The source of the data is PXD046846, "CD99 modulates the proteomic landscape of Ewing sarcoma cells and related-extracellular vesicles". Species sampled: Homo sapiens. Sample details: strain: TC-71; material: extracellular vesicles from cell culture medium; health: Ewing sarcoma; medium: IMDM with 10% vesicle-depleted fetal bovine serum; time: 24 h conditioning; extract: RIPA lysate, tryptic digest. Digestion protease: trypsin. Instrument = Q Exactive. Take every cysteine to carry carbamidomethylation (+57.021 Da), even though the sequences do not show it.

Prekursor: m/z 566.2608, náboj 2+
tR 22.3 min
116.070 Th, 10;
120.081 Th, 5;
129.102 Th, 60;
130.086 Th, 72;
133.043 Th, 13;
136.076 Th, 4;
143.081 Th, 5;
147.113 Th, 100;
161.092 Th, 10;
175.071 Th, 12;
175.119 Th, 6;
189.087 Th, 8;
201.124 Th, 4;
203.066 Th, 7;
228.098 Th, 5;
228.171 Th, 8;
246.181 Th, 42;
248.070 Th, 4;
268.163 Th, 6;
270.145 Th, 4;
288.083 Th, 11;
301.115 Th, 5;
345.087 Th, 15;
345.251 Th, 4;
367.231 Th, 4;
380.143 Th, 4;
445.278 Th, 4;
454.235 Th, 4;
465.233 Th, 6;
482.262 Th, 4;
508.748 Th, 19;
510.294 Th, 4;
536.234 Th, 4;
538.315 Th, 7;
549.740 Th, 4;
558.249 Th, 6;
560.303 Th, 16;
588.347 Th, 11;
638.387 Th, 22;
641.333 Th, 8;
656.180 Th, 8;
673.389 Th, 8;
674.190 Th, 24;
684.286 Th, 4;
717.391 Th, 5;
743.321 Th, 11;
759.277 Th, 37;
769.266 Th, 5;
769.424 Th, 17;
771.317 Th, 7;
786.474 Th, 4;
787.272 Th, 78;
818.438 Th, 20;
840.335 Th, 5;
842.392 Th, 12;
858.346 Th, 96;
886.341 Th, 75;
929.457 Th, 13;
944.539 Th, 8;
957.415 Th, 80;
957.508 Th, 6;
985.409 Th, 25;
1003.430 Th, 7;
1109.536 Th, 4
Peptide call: no confident match
Precursor neutral mass: 1130.507 Da